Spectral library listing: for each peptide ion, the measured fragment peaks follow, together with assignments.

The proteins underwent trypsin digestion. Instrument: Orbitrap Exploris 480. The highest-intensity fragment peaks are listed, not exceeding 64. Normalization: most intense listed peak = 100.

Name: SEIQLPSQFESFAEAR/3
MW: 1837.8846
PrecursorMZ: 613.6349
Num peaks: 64
120.081 26 imm. F
129.102 6
147.113 7
155.081 9
173.092 54
175.119 3 y1+
185.128 3
189.087 6 a2+
197.128 8
201.087 80
215.139 17
217.082 14 b2+
226.155 7
242.150 11
243.134 7
244.166 62
246.156 8 y2+
259.093 6
295.141 5
298.177 10 int(LPS)
316.187 8
330.130 66
330.165 5 b3+
354.166 3
357.250 17
372.177 4
375.199 4 y3+
401.276 3
411.260 10
415.220 7
429.271 18
439.257 4
443.214 18
446.236 11 y4+
458.225 9 b4+
470.335 6
506.333 4
514.359 5
522.294 4
524.344 12
540.302 5
542.354 15
571.309 8 b5+
571.381 20
593.304 13 y5+
625.293 6
634.798 4 y11++
635.377 5
653.387 9
671.395 7
672.429 69
680.335 37 y6+
680.447 3
767.501 5
784.481 3
785.512 100
791.369 3 y7-H2O+
809.377 23 y7+
898.596 43
956.447 26 y8+
1009.623 8
1027.639 46
1171.542 8 y10+
1268.591 6 y11+
Confidence: confident

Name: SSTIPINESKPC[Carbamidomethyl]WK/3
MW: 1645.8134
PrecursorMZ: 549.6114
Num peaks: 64
110.071 16
120.081 13
129.066 7
129.102 31 y1-H2O+
130.086 12 y1-NH3+
136.076 19
138.055 23
147.076 9 a2+
147.113 20 y1+
169.134 7
173.128 12
175.119 90
183.149 23
187.144 11
201.123 9
211.144 8
235.120 8
240.098 8
249.099 8
249.160 15
257.161 60
258.109 17 b3-H2O+
267.109 11
274.188 9
277.155 41
283.187 7
315.177 9
325.187 9 int(PIN)
333.192 9 y2+
338.146 10
370.245 10
376.223 10
400.162 8
441.738 10
532.325 10
533.308 64
577.310 7
588.371 12
590.275 31 y4+
613.366 28
661.351 7
671.383 23
692.267 20
707.421 6
725.426 12
741.389 6
758.403 38
789.316 17
804.472 11
805.404 15 y6+
822.399 10
822.483 27
828.390 8
856.524 10
882.467 46
895.391 9
899.495 17
934.444 8 y7+
971.550 23
1048.487 55 y8+
1050.480 7
1161.575 18 y9+
1241.606 7 y10-NH3+
1258.618 100 y10+
Confidence: confident

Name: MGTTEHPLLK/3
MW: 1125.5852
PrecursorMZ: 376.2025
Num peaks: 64
110.071 83 imm. H
113.071 12
120.081 44
129.102 82 y1-H2O+
130.086 44 y1-NH3+
136.076 100
147.113 73 y1+
157.134 9
159.077 9
169.134 9
173.128 29
175.119 44
183.150 12
197.128 9
201.123 24
211.144 16
215.139 9
234.124 14
235.108 11
242.114 10
249.160 32
251.151 10
253.094 16
257.162 9
258.145 27
260.198 23 y2+
275.172 11
288.203 15
302.085 25
315.177 11
319.112 13
347.218 39
372.198 9
389.250 41
394.172 10
426.246 27
436.196 11
470.333 60 y4+
472.288 9
473.238 16
475.287 31
477.245 45 int(EHPL)
485.282 24
490.244 17
498.231 9
500.282 13
502.324 19
504.233 9
515.258 18
518.293 44
522.233 13
549.282 8
551.333 19
588.370 9
589.384 21
607.392 18 y5+
613.356 10
631.377 13
635.315 9
674.336 35
731.344 19
736.434 12 y6+
745.378 39
746.405 16
Confidence: confident

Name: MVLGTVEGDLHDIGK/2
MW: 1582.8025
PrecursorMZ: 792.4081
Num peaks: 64
110.071 3 imm. H
129.102 5 y1-H2O+
147.113 4 y1+
158.100 12
171.113 3 int(LG)
173.128 3 int(TV-CO)
185.165 3
201.124 3 int(TV)
203.121 75 a2+
204.135 15 y2+
231.116 62 b2+
240.135 4
253.093 3 int(HD)
254.150 8 int(LGT-H2O)
259.148 3
272.161 8 int(LGT)
317.218 10 y3+
325.223 4
344.201 7 b3+
353.218 7
366.177 6 int(DLH)
401.223 4 b4+
432.245 13 y4+
484.259 10 b5-H2O+
502.268 4 b5+
538.225 8
552.240 3
569.304 23 y5+
649.259 4
651.310 9
667.268 10
682.388 23 y6+
708.332 3
752.354 4
766.334 8
780.350 13
785.354 4
797.415 6 y7+
809.378 5
837.381 3
854.436 50 y8+
867.382 5
879.422 7
922.462 5
924.404 16
965.469 20 y9-H2O+
980.468 5
983.479 72 y9+
1019.477 6
1020.493 3
1037.489 32
1082.547 56 y10+
1094.518 5
1150.575 13
1165.595 9 y11-H2O+
1183.596 34 y11+
1207.605 4
1222.605 27 y12-H2O+
1225.609 3
1240.617 100 y12+
1267.594 5 b12+
1335.687 26 y13-H2O+
1353.700 80 y13+
1452.777 3 y14+
Confidence: confident

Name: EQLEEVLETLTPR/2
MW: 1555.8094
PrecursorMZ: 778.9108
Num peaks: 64
120.081 12
129.066 16
129.102 12
136.076 7
147.076 7
147.113 5
173.128 7
175.119 6 y1+
201.124 11 int(EV-CO)
215.139 7 int(TL)
229.119 7 int(EV)
240.098 27 b2-H2O+
241.082 10 b2-NH3+
243.134 15 int(LE)
256.093 9
258.109 30 b2+
259.093 10 int(EE)
261.157 14
272.173 15 y2+
274.104 6
298.140 5
325.187 9
330.166 5
353.182 20 b3-H2O+
359.192 5
371.192 7 b3+
372.176 11 int(LEE)
373.220 14 y3+
376.184 7
387.187 7
447.220 5
482.226 10 b4-H2O+
486.302 7 y4+
504.242 35
587.351 30 y5+
601.366 5
611.266 9 b5-H2O+
617.325 35
716.394 74 y6+
787.325 6
792.437 6
817.441 30
829.375 11
829.477 100 y7+
900.409 17
916.510 10
923.476 7
928.546 62 y8+
969.429 7
987.437 5
1031.537 20
1039.581 8 y9-H2O+
1052.520 15
1057.589 87 y9+
1070.477 10
1151.593 6
1153.514 31
1168.619 11 y10-H2O+
1170.675 8
1171.523 31
1186.631 80 y10+
1299.715 79 y11+
1381.619 8
1417.650 13
Confidence: confident